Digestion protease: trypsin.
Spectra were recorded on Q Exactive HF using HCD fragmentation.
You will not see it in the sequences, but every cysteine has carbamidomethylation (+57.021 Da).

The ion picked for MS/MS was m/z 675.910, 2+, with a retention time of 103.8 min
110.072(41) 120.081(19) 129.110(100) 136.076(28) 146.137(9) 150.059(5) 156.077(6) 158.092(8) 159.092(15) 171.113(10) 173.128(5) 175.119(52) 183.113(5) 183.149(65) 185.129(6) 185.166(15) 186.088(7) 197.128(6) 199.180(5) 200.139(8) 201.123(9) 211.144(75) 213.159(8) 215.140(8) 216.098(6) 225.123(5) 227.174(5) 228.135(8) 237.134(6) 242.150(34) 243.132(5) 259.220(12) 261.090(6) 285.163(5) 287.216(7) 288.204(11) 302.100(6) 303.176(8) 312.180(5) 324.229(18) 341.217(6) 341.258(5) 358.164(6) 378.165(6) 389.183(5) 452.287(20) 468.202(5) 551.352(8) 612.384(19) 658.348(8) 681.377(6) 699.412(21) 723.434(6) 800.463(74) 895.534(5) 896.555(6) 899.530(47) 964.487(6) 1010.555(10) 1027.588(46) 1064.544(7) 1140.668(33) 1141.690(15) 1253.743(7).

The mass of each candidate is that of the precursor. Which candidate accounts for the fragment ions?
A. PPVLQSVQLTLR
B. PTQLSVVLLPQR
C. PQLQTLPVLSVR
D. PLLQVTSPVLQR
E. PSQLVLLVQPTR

D, that is, PLLQVTSPVLQR.

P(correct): 0.99
Fragment annotation: y1 at 175.119, y2 at 303.176, y5 at 612.384, y6 at 699.412, y7 at 800.463, y8 at 899.530, y9 at 1027.588, y10 at 1140.668, y11 at 1253.743, b2 at 211.144, b3 at 324.229, b4 at 452.287, b5 at 551.352, y1-NH3 at 158.092, y9-NH3 at 1010.555, a2 at 183.149, internal VT-CO at 173.128, internal VT-H2O at 183.113, internal VL-CO at 185.166, internal PV at 197.128, internal LL-CO at 199.180, internal QV-CO at 200.139, internal VT at 201.123, internal VL at 213.159, internal LL at 227.174, internal QV at 228.135, internal LQ at 242.150, internal LQV at 341.217